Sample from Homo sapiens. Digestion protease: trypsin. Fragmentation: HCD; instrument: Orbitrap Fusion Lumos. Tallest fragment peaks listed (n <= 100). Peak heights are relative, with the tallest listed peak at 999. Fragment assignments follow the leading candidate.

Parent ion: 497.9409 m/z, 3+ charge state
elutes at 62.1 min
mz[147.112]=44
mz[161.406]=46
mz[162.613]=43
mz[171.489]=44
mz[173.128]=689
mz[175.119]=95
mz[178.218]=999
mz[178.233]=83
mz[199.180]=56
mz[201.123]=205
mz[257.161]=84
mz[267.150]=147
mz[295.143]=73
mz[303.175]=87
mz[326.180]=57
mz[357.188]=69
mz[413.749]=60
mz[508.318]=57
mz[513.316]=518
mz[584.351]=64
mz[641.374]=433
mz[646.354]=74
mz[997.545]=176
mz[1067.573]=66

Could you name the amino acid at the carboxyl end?
Arginine (R)

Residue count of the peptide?
13 residues in total.

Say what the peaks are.
ion	m/z
y1	175.119
y2	303.175
y4	513.316
y4^2	257.161
y5	584.351
y6	641.374
y9	997.545
y11^2	646.354
b2	201.123
a2	173.128
int(FF-28)	267.150
int(FF)	295.143
int(GGK(gg))	357.188

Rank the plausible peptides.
{"SLFFGGK(gg)GAPLQR": "99%"}

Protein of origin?
tRNA endonuclease ANKZF1 (ANKZF1, Q9H8Y5), residues 304 to 316.

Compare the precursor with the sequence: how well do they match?
We calculate m/z 497.9404, so the error is +1.0 ppm.

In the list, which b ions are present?
b2.

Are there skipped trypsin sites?
No, none.